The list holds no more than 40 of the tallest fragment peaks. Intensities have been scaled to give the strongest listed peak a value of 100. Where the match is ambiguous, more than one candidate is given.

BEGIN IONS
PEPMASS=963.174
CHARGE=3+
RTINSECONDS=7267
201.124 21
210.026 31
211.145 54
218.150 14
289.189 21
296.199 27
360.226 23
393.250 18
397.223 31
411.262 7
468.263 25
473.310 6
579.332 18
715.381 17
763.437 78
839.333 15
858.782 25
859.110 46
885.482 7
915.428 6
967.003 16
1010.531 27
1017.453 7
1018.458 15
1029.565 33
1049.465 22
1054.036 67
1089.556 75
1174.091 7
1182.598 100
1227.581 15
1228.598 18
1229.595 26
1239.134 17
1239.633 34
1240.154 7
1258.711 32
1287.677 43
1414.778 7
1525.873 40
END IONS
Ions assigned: 218.150 y2; 289.189 y3; 360.226 y4; 473.310 y5; 1029.565 y10; 579.332 y11^2+; 1258.711 y12; 1525.873 y15; 763.437 y15^2+; 885.482 y17^2+; 967.003 y18^2+; 1010.531 y19^2+; 1054.036 y20^2+; 1089.556 y21^2+; 1182.598 y22^2+; 1239.134 y23^2+; 1287.677 y24^2+; 858.782 y24^3+; 201.124 b2; 411.262 b4; 1174.091 y22-NH3^2+; 296.199 b3-H2O; 393.250 b4-H2O; 211.145 int LP; 397.223 int PIW; 468.263 int PIWA; 859.110 y24^3+ iso1; 1239.633 y23^2+ iso1
Putative peptide: LSLPIWASSYEDPAVTKGQEELIAAAK
Assignment confidence: 0.99
Modified residues: none
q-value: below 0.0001

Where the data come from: Proteolysis: trypsin. Acquired on Q Exactive.